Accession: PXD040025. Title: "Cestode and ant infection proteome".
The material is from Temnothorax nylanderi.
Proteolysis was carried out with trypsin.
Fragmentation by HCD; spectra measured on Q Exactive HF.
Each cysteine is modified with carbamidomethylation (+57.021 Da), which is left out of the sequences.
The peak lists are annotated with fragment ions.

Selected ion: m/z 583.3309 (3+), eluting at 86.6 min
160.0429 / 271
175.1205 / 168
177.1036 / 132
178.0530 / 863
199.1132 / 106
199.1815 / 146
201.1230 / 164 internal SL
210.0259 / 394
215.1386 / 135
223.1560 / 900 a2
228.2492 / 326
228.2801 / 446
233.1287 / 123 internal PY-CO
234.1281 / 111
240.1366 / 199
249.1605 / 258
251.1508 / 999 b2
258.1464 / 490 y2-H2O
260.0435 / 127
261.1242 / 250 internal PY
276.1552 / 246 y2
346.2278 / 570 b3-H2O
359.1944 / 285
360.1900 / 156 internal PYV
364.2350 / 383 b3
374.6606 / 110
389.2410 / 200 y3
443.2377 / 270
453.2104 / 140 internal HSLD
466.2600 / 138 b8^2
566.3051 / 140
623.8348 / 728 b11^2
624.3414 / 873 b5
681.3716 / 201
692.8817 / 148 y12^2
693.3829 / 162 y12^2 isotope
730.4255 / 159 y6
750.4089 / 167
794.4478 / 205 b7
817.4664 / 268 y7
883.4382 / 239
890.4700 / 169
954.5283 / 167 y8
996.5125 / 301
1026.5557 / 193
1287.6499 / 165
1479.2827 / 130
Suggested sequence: HLLPYVAHSLDIIEK (0.99)
PTMs: none | Elemental formula: C82H130N20O22 | Calculated mass: 1746.9669 Da | Explained intensity: 55% | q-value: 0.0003 | Measured neutral mass: 1746.971 Da | Residues the ladder does not order: H1-L2, P4-Y5, V6-A7, L10-D11, E14-K15